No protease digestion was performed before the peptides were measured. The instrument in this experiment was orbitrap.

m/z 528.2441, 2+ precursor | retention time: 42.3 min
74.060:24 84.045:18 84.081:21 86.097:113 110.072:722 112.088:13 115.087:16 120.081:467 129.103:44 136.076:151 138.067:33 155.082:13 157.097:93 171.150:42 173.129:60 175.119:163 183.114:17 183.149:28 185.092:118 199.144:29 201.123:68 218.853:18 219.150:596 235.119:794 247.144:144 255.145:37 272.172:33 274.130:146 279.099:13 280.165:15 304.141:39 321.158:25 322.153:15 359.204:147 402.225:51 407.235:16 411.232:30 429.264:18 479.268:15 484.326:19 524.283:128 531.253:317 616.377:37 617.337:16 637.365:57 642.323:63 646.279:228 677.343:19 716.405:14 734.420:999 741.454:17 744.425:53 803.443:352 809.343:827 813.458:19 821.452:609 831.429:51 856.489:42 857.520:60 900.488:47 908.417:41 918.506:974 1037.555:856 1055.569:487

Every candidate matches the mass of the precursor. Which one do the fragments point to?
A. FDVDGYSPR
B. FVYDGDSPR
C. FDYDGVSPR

It's B: FVYDGDSPR. The b and y ion matches total 4 for A, 8 for B and 4 for C.

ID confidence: 99%
Fragment matches: immonium R-NH3 at 112.09, immonium F at 120.08, immonium Y at 136.08, y1 at 175.12, a2 at 219.15, b2 at 247.14, y2-NH3 at 255.15, y2 at 272.17, y3 at 359.20, y5 at 531.25, y6 at 646.28, y7 at 809.34, y8 at 908.42
Probably mixed in: HPSPLSVYR (2+), giving b2 at 235.12, b3 at 322.15, y4 at 524.28, y5 at 637.37, y6 at 734.42, y7 at 821.45, y8 at 918.51